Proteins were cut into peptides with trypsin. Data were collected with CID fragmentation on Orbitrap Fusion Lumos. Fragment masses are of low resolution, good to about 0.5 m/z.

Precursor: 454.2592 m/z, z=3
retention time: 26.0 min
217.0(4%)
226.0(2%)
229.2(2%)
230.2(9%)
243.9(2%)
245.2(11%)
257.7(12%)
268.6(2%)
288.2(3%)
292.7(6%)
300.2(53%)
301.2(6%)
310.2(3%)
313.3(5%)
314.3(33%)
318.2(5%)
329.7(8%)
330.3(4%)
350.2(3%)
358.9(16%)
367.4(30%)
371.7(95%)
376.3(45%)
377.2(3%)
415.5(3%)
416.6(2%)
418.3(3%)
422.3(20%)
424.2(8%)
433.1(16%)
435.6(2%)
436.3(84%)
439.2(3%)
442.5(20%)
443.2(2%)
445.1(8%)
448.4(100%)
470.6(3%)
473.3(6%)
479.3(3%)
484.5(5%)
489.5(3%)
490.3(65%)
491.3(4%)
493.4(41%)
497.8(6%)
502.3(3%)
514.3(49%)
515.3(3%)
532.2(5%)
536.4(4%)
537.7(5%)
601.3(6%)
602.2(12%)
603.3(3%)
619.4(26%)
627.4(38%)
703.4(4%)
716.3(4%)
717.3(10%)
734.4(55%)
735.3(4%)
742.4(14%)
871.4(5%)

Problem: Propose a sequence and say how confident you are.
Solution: [TMT6plex]-HFIDENK[TMT6plex]
Confidence: 99%

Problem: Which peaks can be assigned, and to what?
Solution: 257.7 (b2++) | 314.3 (b3++) | 367.4 (y4++ or b1+) | 371.7 (b4++) | 376.3 (y1+) | 377.2 (y1+ isotope) | 424.2 (y5++) | 436.3 (b5++) | 448.4 (precursor-H2O+++) | 473.3 (y2-NH3+) | 490.3 (y2+) | 491.3 (y2+ isotope) | 493.4 (b6++) | 497.8 (y6++) | 514.3 (b2+) | 515.3 (b2+ isotope) | 601.3 (y3-H2O+) | 619.4 (y3+) | 627.4 (b3+) | 717.3 (y4-NH3+) | 734.4 (y4+) | 735.3 (y4+ isotope) | 742.4 (b4+) | 871.4 (b5+)

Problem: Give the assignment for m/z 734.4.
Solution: The peak at m/z 734.4 belongs to y4+, i.e. the last 4 residues (DENK), charge 1+.

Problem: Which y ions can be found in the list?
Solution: y1, y2, y3, y4, y5 and y6.